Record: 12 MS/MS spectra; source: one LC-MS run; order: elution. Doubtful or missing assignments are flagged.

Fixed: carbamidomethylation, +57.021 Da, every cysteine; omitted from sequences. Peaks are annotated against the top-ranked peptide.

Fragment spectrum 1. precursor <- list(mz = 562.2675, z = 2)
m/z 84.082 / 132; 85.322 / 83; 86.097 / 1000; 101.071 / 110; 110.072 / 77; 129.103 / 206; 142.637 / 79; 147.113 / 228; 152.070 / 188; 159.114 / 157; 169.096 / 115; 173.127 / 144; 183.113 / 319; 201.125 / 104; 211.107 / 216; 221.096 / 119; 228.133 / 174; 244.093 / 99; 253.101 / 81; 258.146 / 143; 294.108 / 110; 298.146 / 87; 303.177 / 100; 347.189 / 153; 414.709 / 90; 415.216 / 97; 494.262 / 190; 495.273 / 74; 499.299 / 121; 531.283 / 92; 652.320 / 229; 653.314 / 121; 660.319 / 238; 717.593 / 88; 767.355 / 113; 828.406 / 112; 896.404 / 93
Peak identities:
y1 +K	147.113
y3 +AE	347.189
y4 +F	494.262
y6 +GT	652.320
y7 +D	767.355
y8 +E	896.404
b2 +LN	228.133
y1-18	129.103
y2-18	258.146
b2-17	211.107
int NE	244.093
Imm-K-17	84.082
Imm-L/I	86.097
Assignment: LNEDGTFAEK, confident
Share of listed intensity explained: 51%; Protein match: DNA-directed RNA polymerase subunit beta (rpoB, Q04IK6); Precursor neutral mass: 1122.520 Da

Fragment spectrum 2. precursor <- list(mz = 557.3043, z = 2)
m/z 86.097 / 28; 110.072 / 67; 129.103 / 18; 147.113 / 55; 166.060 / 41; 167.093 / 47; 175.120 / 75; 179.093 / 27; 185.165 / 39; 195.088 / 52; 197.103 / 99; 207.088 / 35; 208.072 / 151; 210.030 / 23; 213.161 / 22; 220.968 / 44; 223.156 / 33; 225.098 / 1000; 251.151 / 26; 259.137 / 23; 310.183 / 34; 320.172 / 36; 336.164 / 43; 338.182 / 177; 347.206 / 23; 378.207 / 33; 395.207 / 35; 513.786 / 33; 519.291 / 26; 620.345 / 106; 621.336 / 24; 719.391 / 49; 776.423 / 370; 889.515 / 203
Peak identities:
y1 +R	175.120
y3 +AT	347.206
y5 +AT	519.291
y6 +T	620.345
y7 +V	719.391
y8 +G	776.423
y9 +I	889.515
y10(2+) +H	513.786
b2 +SH	225.098
b3 +I	338.182
b4 +G	395.207
y2-17	259.137
b2-18	207.088
b3-18	320.172
a2	197.103
a3	310.183
int HI-28	223.156
int HI	251.151
Imm-L/I	86.097
Imm-H	110.072
Assignment: SHIGVTATATR, confident
Share of listed intensity explained: 80%; Protein match: Aspartokinase (SPD_0377, A0A0H2ZN74); Precursor neutral mass: 1112.594 Da

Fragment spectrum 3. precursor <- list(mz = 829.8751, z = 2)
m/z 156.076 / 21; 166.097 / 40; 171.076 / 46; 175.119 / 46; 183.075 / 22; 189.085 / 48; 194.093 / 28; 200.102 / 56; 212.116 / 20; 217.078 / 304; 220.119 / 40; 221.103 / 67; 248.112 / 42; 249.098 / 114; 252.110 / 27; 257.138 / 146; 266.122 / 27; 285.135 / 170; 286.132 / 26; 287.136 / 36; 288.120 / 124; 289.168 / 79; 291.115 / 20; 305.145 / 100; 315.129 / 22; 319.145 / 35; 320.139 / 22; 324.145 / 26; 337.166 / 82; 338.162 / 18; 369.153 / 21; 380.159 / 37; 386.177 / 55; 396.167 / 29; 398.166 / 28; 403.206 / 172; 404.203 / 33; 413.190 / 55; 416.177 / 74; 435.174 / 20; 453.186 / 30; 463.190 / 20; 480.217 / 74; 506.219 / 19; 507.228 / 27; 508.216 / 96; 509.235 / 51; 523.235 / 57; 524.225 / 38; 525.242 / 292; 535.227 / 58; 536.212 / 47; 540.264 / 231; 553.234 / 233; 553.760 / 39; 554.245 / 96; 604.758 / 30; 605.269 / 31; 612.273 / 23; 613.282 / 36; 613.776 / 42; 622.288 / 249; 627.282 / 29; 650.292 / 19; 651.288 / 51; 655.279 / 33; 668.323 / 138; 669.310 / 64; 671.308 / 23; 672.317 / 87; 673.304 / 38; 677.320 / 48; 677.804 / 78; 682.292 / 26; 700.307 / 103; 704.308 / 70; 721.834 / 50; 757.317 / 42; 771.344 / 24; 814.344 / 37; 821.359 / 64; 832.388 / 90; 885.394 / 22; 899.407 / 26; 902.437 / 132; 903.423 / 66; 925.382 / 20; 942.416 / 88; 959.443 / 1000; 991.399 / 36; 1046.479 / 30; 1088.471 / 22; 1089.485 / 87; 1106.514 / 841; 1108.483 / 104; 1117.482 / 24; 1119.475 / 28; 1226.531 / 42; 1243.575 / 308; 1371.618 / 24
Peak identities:
y1 +R	175.119
y4 +NGG	403.206
y5 +H	540.264
y6 +Q	668.323
y8 +AY	902.437
y9 +G	959.443
y9(2+)	480.217
y10 +F	1106.514
y10(2+)	553.760
y11 +H	1243.575
y11(2+)	622.288
y12 +Q	1371.618
y13(2+) +A	721.834
b2 +TD	217.078
b3 +A	288.120
b4 +Q	416.177
b5 +H	553.234
b6 +F	700.307
b7 +G	757.317
b10 +AYQ	1119.475
y4-17	386.177
y5-17	523.235
y6-17	651.288
y7-17	814.344
y8-17	885.394
y9-17	942.416
y10-17	1089.485
y11-17	1226.531
y11-17(2+)	613.776
y12-17(2+)	677.804
b4-18	398.166
b5-18	535.227
b5-17	536.212
b6-18	682.292
a2	189.085
a5	525.242
precursor-17(2+)	821.359
int AQ	200.102
int HN	252.110
int HF-28	257.138
int QH	266.122
int HF	285.135
int DAQ	315.129
int QHF	413.190
Assignment: TDAQHFGAYQHNGGR, confident
Share of listed intensity explained: 71%; Protein match: Elongation factor Ts (tsf, Q04HW4); Precursor neutral mass: 1657.736 Da

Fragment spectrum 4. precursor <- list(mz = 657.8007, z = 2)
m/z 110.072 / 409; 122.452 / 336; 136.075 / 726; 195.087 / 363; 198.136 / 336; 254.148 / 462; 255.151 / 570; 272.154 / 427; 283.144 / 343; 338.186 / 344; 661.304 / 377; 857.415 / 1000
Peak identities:
y2 +YR	338.186
y5 +HGE	661.304
y7 +PV	857.415
a2	283.144
int HG	195.087
Imm-H	110.072
Imm-Y	136.075
Assignment: YFM(+15.99)PVHGEYR, probable
Share of listed intensity explained: 63%; Protein match: Ribonuclease J (rnj, A0A0H2ZMS9); Precursor neutral mass: 1313.587 Da

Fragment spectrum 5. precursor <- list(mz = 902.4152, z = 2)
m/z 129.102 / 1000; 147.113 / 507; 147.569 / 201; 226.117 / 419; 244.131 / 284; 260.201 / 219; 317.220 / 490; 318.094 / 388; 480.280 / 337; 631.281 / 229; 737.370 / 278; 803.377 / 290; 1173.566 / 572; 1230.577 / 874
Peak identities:
y1 +K	147.113
y2 +L	260.201
y3 +G	317.220
y4 +Y	480.280
y6 +CY	803.377
y10	1173.566
y11 +G	1230.577
y13(2+) +DK	737.370
b7	631.281
y1-18	129.102
int DK	244.131
int SDD	318.094
Assignment: GASDDKGPTTACYYGLK, confident
Share of listed intensity explained: 90%; Protein match: Dipeptidase PepV (pepV, A0A0H2ZMN4); Precursor neutral mass: 1802.816 Da

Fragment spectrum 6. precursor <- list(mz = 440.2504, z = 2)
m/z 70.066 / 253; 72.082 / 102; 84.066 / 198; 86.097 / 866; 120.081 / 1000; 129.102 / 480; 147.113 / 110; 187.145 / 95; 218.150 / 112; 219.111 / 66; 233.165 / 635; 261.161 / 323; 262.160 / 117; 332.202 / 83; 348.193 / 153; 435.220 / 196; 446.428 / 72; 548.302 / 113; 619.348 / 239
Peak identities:
y1 +K	147.113
y3 +SN	348.193
y4 +S	435.220
y5 +L	548.302
b2 +LF	261.161
b3 +A	332.202
b6 +LSS	619.348
y1-18	129.102
a2	233.165
Imm-L/I	86.097
Imm-F	120.081
Assignment: LFALSSNK, confident
Share of listed intensity explained: 81%; Protein match: Ribose-phosphate pyrophosphokinase 1 (prs1, P65239); Precursor neutral mass: 878.486 Da

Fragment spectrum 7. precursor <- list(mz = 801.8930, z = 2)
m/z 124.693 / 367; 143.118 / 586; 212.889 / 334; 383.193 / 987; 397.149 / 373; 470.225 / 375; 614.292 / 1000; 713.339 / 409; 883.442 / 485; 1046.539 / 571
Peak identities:
y6	614.292
y10	1046.539
int GSHD	397.149
Assignment: QEGIEYGLVGSHDAK, possible
Precursor neutral mass: 1601.771 Da

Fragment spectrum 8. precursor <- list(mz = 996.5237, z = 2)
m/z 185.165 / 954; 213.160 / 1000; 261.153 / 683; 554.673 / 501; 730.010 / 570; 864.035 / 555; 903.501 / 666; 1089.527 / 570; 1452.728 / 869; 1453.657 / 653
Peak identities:
y2 +NK	261.153
y8	903.501
y13	1452.728
b2 +IV	213.160
b10	1089.527
a2	185.165
Assignment: IVVNNPHEADIELSSLNK, possible
Precursor neutral mass: 1991.033 Da

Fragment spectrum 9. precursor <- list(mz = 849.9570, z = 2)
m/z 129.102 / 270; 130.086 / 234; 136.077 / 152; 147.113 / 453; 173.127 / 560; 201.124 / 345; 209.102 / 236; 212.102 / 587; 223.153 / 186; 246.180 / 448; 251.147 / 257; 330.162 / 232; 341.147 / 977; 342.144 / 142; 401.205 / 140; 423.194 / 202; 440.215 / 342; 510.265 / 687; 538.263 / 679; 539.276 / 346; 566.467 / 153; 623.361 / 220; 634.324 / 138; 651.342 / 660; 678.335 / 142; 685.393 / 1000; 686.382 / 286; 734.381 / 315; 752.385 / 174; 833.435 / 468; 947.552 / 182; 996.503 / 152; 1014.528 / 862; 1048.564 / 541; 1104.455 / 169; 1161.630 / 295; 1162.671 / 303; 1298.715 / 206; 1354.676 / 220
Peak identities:
y1 +K	147.113
y2 +V	246.180
y6	685.393
y9 +TVY	1048.564
y10 +L	1161.630
y11 +H	1298.715
b2 +SL	201.124
b3 +E	330.162
b4 +A	401.205
b5 +H	538.263
b6 +L	651.342
b7 +T	752.385
b9 +VY	1014.528
b12 +PNE	1354.676
y1-18	129.102
y1-17	130.086
b7-18	734.381
b8-18	833.435
b9-18	996.503
a2	173.127
a5	510.265
int AH	209.102
int PN	212.102
int PNE	341.147
int PNEV	440.215
Imm-Y	136.077
Assignment: SLEAHLTVYPNEVVK, confident
Share of listed intensity explained: 80%; Protein match: Isoleucine--tRNA ligase (ileS, Q04JB0); Precursor neutral mass: 1697.899 Da

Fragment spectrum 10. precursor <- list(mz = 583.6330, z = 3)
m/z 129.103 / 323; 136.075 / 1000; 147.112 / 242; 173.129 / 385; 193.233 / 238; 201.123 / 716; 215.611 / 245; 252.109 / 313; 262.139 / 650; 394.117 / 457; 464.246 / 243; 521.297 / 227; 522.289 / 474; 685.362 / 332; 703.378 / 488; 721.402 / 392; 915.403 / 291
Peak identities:
y1 +K	147.112
y2 +D	262.139
y4 +FI	522.289
y5 +Y	685.362
y7 +DD	915.403
b7	721.402
y1-18	129.103
b7-18	703.378
int LS-28	173.129
int LS	201.123
int HN	252.109
Imm-Y	136.075
Assignment: VIHNGLSIDDYFIDK, probable
Share of listed intensity explained: 80%; Protein match: Cps2I (cps2I, Q9ZII0); Precursor neutral mass: 1747.877 Da

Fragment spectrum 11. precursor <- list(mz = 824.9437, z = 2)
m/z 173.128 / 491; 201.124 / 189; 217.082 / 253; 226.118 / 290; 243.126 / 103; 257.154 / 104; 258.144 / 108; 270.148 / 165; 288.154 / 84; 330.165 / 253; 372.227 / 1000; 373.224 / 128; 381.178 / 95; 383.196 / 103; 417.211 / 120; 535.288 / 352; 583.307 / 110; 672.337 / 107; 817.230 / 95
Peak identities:
y3 +PQK	372.227
y4 +Y	535.288
b2 +SL	201.124
b3 +S	288.154
y2-17	258.144
b3-18	270.148
b6-18	583.307
a2	173.128
int SE	217.082
int PQ	226.118
int LSE	330.165
Assignment: SLSELAAEVTIYPQK, probable
Share of listed intensity explained: 79%; Protein match: Phosphoglucosamine mutase (glmM, Q04JI8); Precursor neutral mass: 1647.873 Da

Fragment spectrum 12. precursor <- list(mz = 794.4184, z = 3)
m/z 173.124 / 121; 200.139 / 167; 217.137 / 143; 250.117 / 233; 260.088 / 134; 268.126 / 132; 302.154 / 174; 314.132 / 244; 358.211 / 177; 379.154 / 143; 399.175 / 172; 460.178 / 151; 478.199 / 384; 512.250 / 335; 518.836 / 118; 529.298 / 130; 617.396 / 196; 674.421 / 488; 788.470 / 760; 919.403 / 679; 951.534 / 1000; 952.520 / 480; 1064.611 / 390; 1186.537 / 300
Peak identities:
y5	617.396
y6 +G	674.421
y7 +N	788.470
y8 +Y	951.534
y9 +L	1064.611
y17(2+)	952.520
b3 +GSD	260.088
b5 +FA	478.199
b9	919.403
b5-18	460.178
b12-18	1186.537
int AK	200.139
int PTD	314.132
int PFL	358.211
Assignment: GSDFAKPTDPTSLLYNGPFLLK, probable
Share of listed intensity explained: 77%; Protein match: Oligopeptide-binding protein AmiA (amiA, P18791); Precursor neutral mass: 2380.233 Da

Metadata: The study covers Streptococcus pneumoniae TIGR4 and Streptococcus pneumoniae D39. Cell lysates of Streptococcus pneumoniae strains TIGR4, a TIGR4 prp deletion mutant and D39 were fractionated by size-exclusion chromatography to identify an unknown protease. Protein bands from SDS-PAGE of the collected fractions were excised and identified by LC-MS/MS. The protein sample was treated with trypsin for digestion. MS used: Q Exactive HF.